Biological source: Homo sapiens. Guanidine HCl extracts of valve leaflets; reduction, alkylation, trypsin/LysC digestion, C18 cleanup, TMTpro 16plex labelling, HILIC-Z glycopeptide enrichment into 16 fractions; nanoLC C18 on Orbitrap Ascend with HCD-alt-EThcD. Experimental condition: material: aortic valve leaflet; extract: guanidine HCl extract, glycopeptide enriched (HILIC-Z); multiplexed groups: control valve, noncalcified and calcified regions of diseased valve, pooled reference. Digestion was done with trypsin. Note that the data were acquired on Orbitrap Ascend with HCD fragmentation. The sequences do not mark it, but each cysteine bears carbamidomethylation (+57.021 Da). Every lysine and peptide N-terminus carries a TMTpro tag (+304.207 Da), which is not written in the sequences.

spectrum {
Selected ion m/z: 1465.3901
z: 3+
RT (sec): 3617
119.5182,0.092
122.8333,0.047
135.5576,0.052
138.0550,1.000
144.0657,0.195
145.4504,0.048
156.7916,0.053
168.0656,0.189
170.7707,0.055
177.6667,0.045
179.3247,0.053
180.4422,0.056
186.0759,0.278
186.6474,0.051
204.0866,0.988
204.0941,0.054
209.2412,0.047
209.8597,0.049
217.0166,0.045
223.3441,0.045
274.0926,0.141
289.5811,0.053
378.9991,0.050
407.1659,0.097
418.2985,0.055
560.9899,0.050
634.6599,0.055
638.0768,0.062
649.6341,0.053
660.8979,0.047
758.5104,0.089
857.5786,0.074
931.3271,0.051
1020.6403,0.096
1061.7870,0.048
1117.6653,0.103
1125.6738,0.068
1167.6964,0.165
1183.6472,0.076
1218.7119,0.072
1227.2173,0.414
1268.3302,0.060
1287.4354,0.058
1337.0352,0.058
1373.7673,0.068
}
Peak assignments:
  418.2985 b(1)+ +L
  758.5104 b(4)+ +LQV
  857.5786 b(5)+ +V
  1020.6403 b(6)+ +Y
  138.0550 HexNAc fragment oxonium
  144.0657 HexNAc fragment oxonium
  168.0656 HexNAc-2H2O oxonium
  186.0759 HexNAc-H2O oxonium
  204.0866 HexNAc oxonium
  1125.6738 Y0++
  1227.2173 Y1++
Plausible peptides:
- LLQVVYLHSNNITK, glycosylated (about 2143 Da of glycan, composition uncertain), taking the precursor as the M+1 isotope peak | 90%
Observed mass: 4393.148 Da